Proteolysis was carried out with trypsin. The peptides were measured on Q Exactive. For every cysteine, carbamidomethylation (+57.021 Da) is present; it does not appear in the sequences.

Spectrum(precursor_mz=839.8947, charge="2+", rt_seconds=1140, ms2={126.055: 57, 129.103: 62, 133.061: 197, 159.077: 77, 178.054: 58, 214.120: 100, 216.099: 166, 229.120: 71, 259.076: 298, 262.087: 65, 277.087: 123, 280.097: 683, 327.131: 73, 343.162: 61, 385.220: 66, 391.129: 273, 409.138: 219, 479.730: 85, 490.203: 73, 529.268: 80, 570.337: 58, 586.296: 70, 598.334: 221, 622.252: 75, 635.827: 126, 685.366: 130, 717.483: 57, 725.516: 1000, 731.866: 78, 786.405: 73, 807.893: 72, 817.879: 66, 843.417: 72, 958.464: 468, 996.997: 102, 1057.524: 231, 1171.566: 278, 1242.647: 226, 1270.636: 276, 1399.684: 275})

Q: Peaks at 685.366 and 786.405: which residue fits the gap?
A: The interval measures 101.039 and matches threonine (T), residue mass 101.048.

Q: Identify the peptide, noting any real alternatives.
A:
- DLRNVSTGDVNVEM(ox)N, 0.99

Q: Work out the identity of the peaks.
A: 133.061 [y1]; 159.077 [internal-TG]; 214.120 [internal-NV]; 216.099 [y2-CH4SO]; 229.120 [b2]; 259.076 [internal-EM(ox)-H2O]; 262.087 [y2-H2O]; 277.087 [internal-EM(ox)]; 280.097 [y2]; 343.162 [internal-NVE]; 385.220 [b3]; 391.129 [y3-H2O]; 409.138 [y3]; 479.730 [b9²⁺]; 490.203 [y4-H2O]; 529.268 [b10²⁺]; 570.337 [a5]; 586.296 [b11²⁺]; 598.334 [b5]; 622.252 [y5]; 635.827 [b12²⁺]; 685.366 [b6]; 786.405 [b7]; 807.893 [precursor-CH4SO²⁺]; 843.417 [b8]; 958.464 [b9]; 1057.524 [b10]; 1171.566 [b11]; 1242.647 [a12]; 1270.636 [b12]; 1399.684 [b13]

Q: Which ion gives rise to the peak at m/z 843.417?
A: What appears at m/z 843.417 is b8, namely the first 8 residues (DLRNVSTG), charge 1+.

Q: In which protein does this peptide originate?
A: Keratin, type I cytoskeletal 10 (KRT10, P13645, Homo sapiens), residues 293 to 307.

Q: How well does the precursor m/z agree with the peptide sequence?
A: The deviation from the calculated m/z of 839.8887 is +7.2 ppm.